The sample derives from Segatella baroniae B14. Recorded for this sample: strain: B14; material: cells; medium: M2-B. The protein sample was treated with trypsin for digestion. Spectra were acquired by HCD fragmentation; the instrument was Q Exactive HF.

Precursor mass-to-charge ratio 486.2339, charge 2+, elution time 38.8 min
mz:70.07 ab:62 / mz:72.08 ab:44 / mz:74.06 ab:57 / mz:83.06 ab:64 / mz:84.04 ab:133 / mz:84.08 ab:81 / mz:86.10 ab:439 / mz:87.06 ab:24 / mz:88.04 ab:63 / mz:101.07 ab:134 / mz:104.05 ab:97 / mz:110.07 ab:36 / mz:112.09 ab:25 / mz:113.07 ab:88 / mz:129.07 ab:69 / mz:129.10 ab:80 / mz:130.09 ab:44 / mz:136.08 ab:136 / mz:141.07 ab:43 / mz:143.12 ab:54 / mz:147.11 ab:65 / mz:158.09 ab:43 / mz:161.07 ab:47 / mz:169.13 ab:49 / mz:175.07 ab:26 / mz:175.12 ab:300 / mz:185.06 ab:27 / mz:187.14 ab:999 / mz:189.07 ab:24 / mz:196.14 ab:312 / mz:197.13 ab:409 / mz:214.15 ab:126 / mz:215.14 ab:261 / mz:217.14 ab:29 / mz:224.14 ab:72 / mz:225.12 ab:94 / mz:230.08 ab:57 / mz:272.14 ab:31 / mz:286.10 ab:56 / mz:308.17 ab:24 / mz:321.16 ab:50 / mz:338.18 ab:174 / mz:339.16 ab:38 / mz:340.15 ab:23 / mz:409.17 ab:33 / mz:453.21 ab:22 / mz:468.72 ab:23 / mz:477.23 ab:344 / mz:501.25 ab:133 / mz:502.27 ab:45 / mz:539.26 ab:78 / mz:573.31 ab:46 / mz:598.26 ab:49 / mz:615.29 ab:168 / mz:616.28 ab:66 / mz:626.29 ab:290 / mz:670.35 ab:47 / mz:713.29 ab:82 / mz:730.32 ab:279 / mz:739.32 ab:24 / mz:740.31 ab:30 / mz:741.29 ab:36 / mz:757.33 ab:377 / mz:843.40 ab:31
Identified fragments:
Imm-L/I	86.10
precursor-H2O++	477.23
y1+	175.12
y5+	730.32
y2+	338.18
y4+	615.29
Imm-Y	136.08
a1+	101.07
Imm-Q-NH3	84.04
y3+	501.25
a2+	214.15
b2-NH3+	225.12
y5-NH3+	713.29
b2-H2O+	224.14
Imm-D	88.04
y2-NH3+	321.16
y4-NH3+	598.26
y1-NH3+	158.09
b3-H2O+	339.16
y6+	843.40
Imm-R-NH3	112.09
Imm-N	87.06
b3-NH3+	340.15
b4-H2O+	453.21
Top candidate: QLDNYYR
Match confidence: 99%
Mass error: +2.5 ppm; From protein: Tetratricopeptide repeat domain protein (PBR_1988, D8DWF6); Protein's organism: Segatella baroniae; Observed mass: 970.453 Da